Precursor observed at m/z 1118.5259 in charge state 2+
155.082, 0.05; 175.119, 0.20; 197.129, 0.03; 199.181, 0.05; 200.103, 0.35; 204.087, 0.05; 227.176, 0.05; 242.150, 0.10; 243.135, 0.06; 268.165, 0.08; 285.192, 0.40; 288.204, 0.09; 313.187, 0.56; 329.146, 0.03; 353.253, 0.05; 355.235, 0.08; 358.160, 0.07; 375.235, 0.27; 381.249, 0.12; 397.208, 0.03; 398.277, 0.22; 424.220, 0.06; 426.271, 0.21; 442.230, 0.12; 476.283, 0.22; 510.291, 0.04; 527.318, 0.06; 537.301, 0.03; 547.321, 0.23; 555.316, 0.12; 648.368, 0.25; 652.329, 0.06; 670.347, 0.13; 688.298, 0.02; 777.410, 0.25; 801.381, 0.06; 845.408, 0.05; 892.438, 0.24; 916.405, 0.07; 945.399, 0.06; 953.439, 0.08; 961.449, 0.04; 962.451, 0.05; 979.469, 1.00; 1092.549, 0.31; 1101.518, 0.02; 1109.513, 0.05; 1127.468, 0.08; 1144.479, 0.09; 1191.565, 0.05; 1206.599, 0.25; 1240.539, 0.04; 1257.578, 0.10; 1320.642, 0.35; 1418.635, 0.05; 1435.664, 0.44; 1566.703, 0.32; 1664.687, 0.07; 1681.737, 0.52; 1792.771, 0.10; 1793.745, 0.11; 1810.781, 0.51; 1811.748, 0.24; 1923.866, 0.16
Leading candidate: AGALLEDMDNNISDETATSIR (firm)
Modified residues: none
Elemental formula: C90H150N26O38S
Theoretical neutral mass: 2235.0325 Da
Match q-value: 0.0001
Protein match: Uncharacterized protein (PSYICH_LOCUS12260, A0A9P0GKL5)
Species: Psylliodes chrysocephalus
Measured neutral mass: 2235.037 Da
Order not fixed by the main ion series: A1-A3
Identified fragments: y1+ = 175.12 | int LL-CO = 199.18 | b3+ = 200.10 | int LL = 227.18 | int GAL = 242.15 | int LE = 243.14 | a4+ = 285.19 | y2+ = 288.20 | b4+ = 313.19 | int GALL = 355.24 | int LED = 358.16 | y3+ = 375.24 | a5+ = 398.28 | b5+ = 426.27 | y4+ = 476.28 | a6+ = 527.32 | b6-H2O+ = 537.30 | y5+ = 547.32 | b6+ = 555.32 | y6+ = 648.37 | b7-H2O+ = 652.33 | b7+ = 670.35 | y7+ = 777.41 | b8+ = 801.38 | y8+ = 892.44 | b9+ = 916.41 | y17-H2O++ = 953.44 | y9-H2O+ = 961.45 | y9-H2O+ isotope = 962.45 | y9+ = 979.47 | y10+ = 1092.55 | precursor-H2O++ = 1109.51 | b11-NH3+ = 1127.47 | y11+ = 1206.60 | b12-NH3+ = 1240.54 | b12+ = 1257.58 | y12+ = 1320.64 | y13-NH3+ = 1418.64 | y13+ = 1435.66 | y14+ = 1566.70 | y15+ = 1681.74 | y16-H2O+ = 1792.77 | y16-NH3+ = 1793.75 | y16+ = 1810.78 | y17+ = 1923.87

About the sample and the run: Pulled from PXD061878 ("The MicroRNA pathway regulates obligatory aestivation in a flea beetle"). Organism: Psylliodes chrysocephalus. The sample: material: whole body, adult females (pool of 4). enzyme=trypsin. How were the spectra acquired? On Q Exactive, using HCD.